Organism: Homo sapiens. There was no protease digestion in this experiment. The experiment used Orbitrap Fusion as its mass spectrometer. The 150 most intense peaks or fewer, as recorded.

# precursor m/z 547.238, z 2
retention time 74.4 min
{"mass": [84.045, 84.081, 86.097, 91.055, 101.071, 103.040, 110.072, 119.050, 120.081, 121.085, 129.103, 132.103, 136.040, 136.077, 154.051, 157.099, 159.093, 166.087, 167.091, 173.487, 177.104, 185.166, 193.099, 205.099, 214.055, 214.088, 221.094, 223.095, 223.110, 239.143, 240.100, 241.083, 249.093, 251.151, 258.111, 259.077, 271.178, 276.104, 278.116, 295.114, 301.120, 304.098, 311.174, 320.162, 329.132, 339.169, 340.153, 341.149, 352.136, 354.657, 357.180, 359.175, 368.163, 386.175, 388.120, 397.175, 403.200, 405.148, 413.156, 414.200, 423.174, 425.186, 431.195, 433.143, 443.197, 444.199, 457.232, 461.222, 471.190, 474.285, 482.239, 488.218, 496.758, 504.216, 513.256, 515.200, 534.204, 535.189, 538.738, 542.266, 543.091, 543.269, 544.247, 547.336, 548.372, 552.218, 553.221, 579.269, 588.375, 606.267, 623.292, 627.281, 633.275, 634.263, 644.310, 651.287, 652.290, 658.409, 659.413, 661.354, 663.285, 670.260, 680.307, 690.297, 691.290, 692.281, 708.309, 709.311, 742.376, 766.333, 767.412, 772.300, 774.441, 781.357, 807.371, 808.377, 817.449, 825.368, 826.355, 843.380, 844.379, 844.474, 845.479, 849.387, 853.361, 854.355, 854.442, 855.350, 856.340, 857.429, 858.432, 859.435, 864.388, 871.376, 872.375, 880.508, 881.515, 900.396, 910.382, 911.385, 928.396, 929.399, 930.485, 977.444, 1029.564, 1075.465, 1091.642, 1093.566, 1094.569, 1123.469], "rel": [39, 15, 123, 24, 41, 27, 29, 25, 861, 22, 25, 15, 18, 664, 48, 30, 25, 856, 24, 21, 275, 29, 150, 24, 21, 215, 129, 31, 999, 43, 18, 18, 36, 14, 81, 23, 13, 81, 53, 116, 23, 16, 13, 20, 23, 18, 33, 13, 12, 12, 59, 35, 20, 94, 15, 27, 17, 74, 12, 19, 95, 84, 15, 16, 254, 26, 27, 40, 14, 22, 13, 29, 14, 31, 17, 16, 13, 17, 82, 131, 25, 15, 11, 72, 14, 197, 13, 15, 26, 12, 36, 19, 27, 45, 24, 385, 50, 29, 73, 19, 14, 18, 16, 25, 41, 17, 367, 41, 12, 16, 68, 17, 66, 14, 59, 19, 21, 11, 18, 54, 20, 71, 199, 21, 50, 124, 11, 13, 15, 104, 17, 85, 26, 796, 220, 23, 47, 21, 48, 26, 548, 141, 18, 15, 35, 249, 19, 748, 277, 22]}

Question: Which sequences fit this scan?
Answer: FM[+15.9949]QEVGYGF (0.99)

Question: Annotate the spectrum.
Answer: 223.11 y2, 120.08 Imm-F, 166.09 y1, 871.38 b7, 136.08 Imm-Y, 928.40 b8, 651.29 b5, 708.31 b6, 443.20 y4, 872.38 b7 13C, 552.22 b4, 193.10 internal-GY-CO, 929.40 b8 13C, 542.27 y5, 221.09 internal-GY, 295.11 b2, 423.17 b3, 386.18 y3, 425.19 y4-H2O, 276.10 internal-M[+15.9949]Q, 258.11 internal-QE, 405.15 internal-M[+15.9949]QE, 357.18 internal-QEV, 807.37 b7-CH4SO, 843.38 a7, 278.12 internal-GYG, 652.29 b5 13C, 853.36 b7-H2O, 910.38 b8-H2O, 634.26 b5-NH3, 709.31 b6 13C, 101.07 Imm-Q, 84.05 Imm-E-H2O, 623.29 a5, 359.18 b3-CH4SO, 504.22 internal-M[+15.9949]QEV, 157.10 internal-VG, 488.22 b4-CH4SO, 633.28 b5-H2O, 444.20 y4 13C, 911.39 b8-H2O 13C, 690.30 b6-H2O, 129.10 internal-VG-CO, 167.09 y1 13C, 644.31 b6-CH4SO, 205.10 y2-H2O, 121.09 Imm-F 13C, 900.40 a8, 368.16 y3-H2O, 320.16 internal-VGY, 844.38 a7 13C, 414.20 internal-QEVG, 808.38 b7-CH4SO 13C, 240.10 internal-QE-H2O, 339.17 internal-QEV-H2O, 535.19 b4-NH3, 543.27 y5 13C, 781.36 y7-H2O, 553.22 b4 13C, 534.20 b4-H2O

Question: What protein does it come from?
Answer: CCR4-NOT transcription complex subunit 1 (CNOT1, A5YKK6), residues 258 to 266.

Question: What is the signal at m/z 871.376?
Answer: The peak at m/z 871.376 is the ion b7, which here means the first 7 residues (FMQEVGY), charge 1+.

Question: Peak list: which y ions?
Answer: y1, y2, y3, y4 and y5.

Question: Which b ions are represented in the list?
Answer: b2, b3, b4, b5, b6, b7 and b8.